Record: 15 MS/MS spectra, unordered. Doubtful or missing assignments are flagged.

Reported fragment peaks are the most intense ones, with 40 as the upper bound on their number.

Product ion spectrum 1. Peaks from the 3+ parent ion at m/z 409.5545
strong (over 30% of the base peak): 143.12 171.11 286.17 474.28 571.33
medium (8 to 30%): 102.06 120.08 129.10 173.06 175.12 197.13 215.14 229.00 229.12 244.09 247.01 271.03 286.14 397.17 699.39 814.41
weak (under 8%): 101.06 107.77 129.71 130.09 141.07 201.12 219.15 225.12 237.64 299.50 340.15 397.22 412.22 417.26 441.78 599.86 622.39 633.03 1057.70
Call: unknown
Measured neutral mass: 1225.642 Da

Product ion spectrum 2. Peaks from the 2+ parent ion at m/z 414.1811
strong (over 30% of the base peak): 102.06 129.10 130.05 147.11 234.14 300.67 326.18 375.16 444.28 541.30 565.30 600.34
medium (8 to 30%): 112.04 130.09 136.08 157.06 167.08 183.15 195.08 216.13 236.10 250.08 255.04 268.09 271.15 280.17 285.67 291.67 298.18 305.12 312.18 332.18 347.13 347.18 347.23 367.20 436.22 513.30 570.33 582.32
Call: (ac)-SSS(ph)PLSK
Certainty: favoured
Other possibilities: (ac)-SSS(ph)PISK, outside chance
These differ only by I and L, which have the same mass.
Measured neutral mass: 826.348 Da
Fragment ions for the first candidate:
102.06	a1
129.10	y1-H2O
130.05	b1
130.09	y1-NH3
147.11	y1
216.13	y2-H2O
234.14	y2
255.04	int(SS(ph))
280.17	int(PLS-H2O)
298.18	int(PLS)
300.67	y6-H3PO4++
347.23	y3
444.28	y4
513.30	y5-H3PO4
600.34	y6-H3PO4

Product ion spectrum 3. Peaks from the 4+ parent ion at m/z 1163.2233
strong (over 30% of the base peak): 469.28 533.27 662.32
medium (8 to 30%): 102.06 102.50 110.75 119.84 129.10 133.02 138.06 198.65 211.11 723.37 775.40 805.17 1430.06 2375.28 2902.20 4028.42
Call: unidentified
Measured neutral mass: 4648.864 Da

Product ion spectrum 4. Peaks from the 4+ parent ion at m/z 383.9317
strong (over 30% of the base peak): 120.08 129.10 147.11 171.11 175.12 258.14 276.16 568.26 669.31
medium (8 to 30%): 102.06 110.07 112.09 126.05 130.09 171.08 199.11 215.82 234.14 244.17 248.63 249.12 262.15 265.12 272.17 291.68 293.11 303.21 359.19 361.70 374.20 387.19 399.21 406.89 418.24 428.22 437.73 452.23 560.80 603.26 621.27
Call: no reliable match
Measured neutral mass: 1531.698 Da

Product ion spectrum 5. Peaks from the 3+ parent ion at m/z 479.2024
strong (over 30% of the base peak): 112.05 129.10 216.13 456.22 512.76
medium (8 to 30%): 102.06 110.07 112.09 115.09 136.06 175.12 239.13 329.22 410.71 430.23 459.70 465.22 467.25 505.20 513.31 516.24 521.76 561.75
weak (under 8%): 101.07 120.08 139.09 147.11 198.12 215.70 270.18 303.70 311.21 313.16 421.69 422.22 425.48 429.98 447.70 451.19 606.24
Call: none found
Measured neutral mass: 1434.585 Da

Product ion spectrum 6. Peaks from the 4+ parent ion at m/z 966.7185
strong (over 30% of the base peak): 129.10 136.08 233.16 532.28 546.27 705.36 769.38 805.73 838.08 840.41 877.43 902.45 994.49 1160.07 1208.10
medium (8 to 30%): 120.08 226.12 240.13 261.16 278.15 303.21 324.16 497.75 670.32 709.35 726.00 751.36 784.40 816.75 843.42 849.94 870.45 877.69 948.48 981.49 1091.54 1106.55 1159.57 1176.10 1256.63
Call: no reliable match
Measured neutral mass: 3862.845 Da

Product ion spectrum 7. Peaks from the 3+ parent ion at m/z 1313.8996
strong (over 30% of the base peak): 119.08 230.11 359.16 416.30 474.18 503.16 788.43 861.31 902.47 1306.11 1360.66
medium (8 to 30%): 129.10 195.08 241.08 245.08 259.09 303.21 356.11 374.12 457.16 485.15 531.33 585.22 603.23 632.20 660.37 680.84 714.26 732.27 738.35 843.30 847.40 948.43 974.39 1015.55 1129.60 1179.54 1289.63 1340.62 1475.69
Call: TQEDEEEISTS(ph)PGVSEFVSDAFDAC(cam)NLNQEDLRK
Certainty: probable
Mass error: +2.3 ppm | Measured neutral mass: 3938.677 Da | Residues the ladder does not order: T1-Q2, S9-S11, P12-V14, S15-V18, S19-D20, A21-F22, R33-K34
Fragment ions:
129.10	y1-H2O
230.11	b2
241.08	int(EE-H2O)
245.08	int(ED)
259.09	int(EE)
303.21	y2
356.11	int(EDE-H2O)
359.16	b3
374.12	int(EDE)
416.30	y3
457.16	b4-NH3
474.18	b4
503.16	int(EDEE)
531.33	y4
585.22	b5-H2O
603.23	b5
660.37	y5
680.84	y11++
714.26	b6-H2O
732.27	b6
738.35	y12++
788.43	y6
843.30	b7-H2O
847.40	y14++
861.31	b7
902.47	y7
948.43	y16++
974.39	b8
1015.55	y8
1129.60	y9
1179.54	y20++
1289.63	y10
1306.11	y23++
1340.62	y24-H3PO4++
1360.66	y11
1475.69	y12

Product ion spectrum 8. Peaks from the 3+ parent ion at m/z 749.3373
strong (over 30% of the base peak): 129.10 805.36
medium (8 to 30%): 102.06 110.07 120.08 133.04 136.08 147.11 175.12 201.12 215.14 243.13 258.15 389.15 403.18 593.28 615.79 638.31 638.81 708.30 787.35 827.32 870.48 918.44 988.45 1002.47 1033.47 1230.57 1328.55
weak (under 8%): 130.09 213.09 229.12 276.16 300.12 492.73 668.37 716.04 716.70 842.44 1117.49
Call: IETRVS(ph)SSC(cam)LDLPDSTEEK
Certainty: outside chance
Other possibilities: IETRVSSS(ph)C(cam)LDLPDSTEEK, outside chance; IETRVSS(ph)SC(cam)LDLPDSTEEK, outside chance; IET(ph)RVSSSC(cam)LDLPDSTEEK, outside chance
Positional isomers that this scan does not fully resolve.
Measured neutral mass: 2244.990 Da
Fragment ions for the first candidate:
102.06	immonium E
129.10	y1-H2O
130.09	y1-NH3
133.04	immonium C(cam)
147.11	y1
201.12	int(LD-CO)
213.09	int(PD)
215.14	a2
229.12	int(LD)
243.13	b2
258.15	y2-H2O
276.16	y2
300.12	int(PDS)
389.15	int(C(cam)LD)
403.18	y7++
593.28	y5
615.79	b11-H3PO4++
668.37	b6-H3PO4
708.30	y6
787.35	y7-H2O
805.36	y7
842.44	b8-H3PO4
918.44	y8
1033.47	y9
1230.57	b11-H3PO4
1328.55	b11

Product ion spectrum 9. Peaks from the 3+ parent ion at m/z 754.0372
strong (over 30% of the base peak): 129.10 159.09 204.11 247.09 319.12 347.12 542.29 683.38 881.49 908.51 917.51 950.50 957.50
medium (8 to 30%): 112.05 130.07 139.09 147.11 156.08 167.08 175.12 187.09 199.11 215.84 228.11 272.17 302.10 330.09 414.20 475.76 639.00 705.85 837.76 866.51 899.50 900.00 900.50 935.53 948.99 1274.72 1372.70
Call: not identified
Measured neutral mass: 2259.090 Da

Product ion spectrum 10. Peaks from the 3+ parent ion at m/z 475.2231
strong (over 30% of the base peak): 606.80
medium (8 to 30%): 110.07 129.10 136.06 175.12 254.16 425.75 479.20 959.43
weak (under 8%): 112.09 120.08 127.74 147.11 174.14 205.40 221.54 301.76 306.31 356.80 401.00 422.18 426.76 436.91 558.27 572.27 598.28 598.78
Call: IPRPSVS(ph)QGC(cam)SR
Certainty: uncertain
Other possibilities: IPRPS(ph)VSQGC(cam)SR, uncertain
Positional isomers that this scan does not fully resolve.
Measured neutral mass: 1422.647 Da
Fragment ions for the first candidate:
112.09	immonium R-NH3
175.12	y1
254.16	int(PR)
422.18	y3
479.20	y4
558.27	y10-H3PO4++
606.80	y11-H3PO4++
959.43	y9-H3PO4

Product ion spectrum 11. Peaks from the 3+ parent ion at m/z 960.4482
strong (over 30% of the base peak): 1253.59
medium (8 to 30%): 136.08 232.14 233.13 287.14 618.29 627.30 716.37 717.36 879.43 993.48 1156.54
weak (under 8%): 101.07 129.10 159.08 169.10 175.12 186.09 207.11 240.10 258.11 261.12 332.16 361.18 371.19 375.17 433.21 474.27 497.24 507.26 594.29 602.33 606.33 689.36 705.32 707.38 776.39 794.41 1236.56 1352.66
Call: unknown
Measured neutral mass: 2878.323 Da

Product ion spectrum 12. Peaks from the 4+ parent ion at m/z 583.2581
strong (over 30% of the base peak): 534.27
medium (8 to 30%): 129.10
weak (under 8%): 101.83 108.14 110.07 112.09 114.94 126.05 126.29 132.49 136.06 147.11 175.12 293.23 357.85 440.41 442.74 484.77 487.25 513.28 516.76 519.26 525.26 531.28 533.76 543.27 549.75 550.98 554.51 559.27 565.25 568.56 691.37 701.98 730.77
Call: no confident match
Measured neutral mass: 2329.003 Da

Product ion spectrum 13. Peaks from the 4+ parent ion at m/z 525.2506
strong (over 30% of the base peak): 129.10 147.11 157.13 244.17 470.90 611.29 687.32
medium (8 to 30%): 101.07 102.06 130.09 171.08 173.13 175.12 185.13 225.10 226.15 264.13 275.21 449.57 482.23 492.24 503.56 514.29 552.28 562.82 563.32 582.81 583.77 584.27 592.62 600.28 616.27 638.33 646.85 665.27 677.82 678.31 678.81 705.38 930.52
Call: no peptide assigned
Measured neutral mass: 2096.973 Da

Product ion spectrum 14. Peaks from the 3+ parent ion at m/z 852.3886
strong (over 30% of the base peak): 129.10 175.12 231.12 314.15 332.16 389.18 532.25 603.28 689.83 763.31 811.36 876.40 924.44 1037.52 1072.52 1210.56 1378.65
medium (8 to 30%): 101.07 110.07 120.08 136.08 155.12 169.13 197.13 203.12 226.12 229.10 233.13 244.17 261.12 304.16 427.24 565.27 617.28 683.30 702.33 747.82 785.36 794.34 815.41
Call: unassigned
Measured neutral mass: 2554.144 Da

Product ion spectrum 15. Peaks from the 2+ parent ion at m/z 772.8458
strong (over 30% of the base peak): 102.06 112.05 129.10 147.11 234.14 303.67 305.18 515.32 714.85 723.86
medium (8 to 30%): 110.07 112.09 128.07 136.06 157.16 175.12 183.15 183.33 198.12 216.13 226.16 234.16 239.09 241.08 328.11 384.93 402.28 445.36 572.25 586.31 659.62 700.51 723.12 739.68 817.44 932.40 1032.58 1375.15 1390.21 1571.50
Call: (ac)-S(ph)ESSSKSSQPLASK
Certainty: favoured
Other possibilities: (ac)-SES(ph)SSKSSQPLASK, outside chance; (ac)-SESS(ph)SKSSQPLASK, outside chance
Positional isomers that this scan does not fully resolve.
Measured neutral mass: 1543.677 Da
Fragment ions for the first candidate:
102.06	immonium E
129.10	y1-H2O
147.11	y1
216.13	y2-H2O
234.14	y2
241.08	b2-H3PO4
305.18	y3
328.11	b3-H3PO4
515.32	y5
723.86	prec-H3PO4++
817.44	y8
932.40	b9-H3PO4
1032.58	y10

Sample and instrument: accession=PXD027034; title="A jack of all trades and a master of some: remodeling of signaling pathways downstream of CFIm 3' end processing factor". In terms of species, the sample is from Homo sapiens. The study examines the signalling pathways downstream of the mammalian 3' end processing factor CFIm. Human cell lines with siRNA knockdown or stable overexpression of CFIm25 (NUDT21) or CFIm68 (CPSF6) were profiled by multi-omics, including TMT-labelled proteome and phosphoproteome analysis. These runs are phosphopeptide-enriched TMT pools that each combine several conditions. These spectra were measured on Q Exactive HF.